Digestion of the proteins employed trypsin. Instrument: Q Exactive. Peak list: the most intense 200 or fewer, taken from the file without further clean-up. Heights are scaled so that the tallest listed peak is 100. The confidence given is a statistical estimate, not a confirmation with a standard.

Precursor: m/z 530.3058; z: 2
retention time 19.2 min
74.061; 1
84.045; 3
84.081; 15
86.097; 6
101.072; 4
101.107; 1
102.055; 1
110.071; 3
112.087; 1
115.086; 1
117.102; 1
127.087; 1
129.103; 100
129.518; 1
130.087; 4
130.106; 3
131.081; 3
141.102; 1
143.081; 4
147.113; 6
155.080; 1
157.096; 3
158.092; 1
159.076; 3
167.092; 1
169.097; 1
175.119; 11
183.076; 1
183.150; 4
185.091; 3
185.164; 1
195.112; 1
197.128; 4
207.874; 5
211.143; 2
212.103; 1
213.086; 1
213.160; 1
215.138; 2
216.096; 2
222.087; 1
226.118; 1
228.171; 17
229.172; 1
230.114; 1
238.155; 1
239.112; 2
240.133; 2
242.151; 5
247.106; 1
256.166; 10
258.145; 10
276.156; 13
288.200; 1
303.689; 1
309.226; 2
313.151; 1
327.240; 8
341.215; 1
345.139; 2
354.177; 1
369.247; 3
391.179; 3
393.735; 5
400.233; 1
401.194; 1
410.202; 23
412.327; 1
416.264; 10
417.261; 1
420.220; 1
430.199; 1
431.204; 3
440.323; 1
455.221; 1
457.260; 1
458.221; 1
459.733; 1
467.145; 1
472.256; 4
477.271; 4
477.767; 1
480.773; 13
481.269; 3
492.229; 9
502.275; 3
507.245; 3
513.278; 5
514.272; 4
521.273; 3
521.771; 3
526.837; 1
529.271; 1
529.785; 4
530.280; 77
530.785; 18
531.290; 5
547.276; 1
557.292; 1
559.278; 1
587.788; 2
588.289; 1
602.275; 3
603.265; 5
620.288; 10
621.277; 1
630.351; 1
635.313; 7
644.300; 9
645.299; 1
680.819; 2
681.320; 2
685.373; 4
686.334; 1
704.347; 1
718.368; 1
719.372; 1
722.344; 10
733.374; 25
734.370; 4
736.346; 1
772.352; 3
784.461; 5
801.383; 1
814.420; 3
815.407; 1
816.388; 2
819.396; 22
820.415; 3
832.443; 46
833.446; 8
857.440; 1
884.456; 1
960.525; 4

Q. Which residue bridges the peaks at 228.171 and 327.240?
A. Difference 99.069, in line with valine (V) (residue mass 99.068).

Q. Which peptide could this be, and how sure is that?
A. VKVIQTDEK - near certain, 99%

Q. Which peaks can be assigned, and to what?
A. y1 +K at 147.113, y2 +E at 276.156, y3 +D at 391.179, y4 +T at 492.229, y5 +Q at 620.288, y6 +I at 733.374, y7 +V at 832.443, y8++ +K at 480.773, b2 +VK at 228.171, b3 +V at 327.240, b4 +I at 440.323, b7 +QTD at 784.461, y1-H2O at 129.103, y1-NH3 at 130.087, y2-H2O at 258.145, y5-H2O at 602.275, y5-NH3 at 603.265, y7-NH3 at 815.407, y8-NH3++ at 472.256, b2-NH3 at 211.143, b3-H2O at 309.226, a4 at 412.327, internal-QTD at 345.139, imm(T) at 74.061, imm(E-H2O) at 84.045, imm(K-NH3) at 84.081, imm(L/I) at 86.097, imm(Q) at 101.072, imm(K) at 101.107, imm(E) at 102.055, y1-H2O M+1 at 130.106, b2 M+1 at 229.172, y7 M+1 at 833.446
Looks chimeric with: AAVPSGASTGSR/2 at m/z 530.77, with b2 at 143.081, y1 at 175.119, b3 at 242.151, y4 at 420.220, y7 at 635.313, y8 at 722.344, y9 at 819.396